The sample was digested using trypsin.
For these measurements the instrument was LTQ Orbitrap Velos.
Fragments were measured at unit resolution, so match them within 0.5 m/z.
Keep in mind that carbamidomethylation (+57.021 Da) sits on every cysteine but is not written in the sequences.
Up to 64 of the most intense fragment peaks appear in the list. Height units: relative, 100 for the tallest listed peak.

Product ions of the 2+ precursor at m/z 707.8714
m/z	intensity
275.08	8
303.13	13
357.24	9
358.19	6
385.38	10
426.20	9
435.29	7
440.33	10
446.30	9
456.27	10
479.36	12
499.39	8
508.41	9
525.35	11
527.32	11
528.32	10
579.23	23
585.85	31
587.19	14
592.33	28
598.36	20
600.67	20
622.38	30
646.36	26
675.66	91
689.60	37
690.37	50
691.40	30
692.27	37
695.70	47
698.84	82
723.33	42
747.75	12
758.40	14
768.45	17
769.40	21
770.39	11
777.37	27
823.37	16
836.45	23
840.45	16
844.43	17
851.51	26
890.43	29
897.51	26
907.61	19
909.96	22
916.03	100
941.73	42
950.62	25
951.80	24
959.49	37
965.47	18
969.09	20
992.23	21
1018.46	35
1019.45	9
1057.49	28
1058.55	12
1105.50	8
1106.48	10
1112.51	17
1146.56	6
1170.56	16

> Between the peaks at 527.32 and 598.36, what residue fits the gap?
The gap comes to 71.04. The residue that fits is alanine (A), residue mass 71.04.

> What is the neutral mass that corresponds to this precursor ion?
By the relation M = (m/z − 1.00728) × 2, M is 1413.728 Da.

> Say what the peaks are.
357.24 y_3+
456.27 y_4+
527.32 y_5+
598.36 y_6+
768.45 y_8+
897.51 y_9+
1057.49 y_10+
1170.56 y_11+
585.85 y_11++
959.49 b_9+
698.84 precursor-H2O++

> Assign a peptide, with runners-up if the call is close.
MLLCEAVAAVMAK(+8.01) (prob. 0.99)

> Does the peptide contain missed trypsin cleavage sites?
Zero.

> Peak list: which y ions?
y3, y4, y5, y6, y8, y9, y10 and y11.

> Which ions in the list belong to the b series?
b9.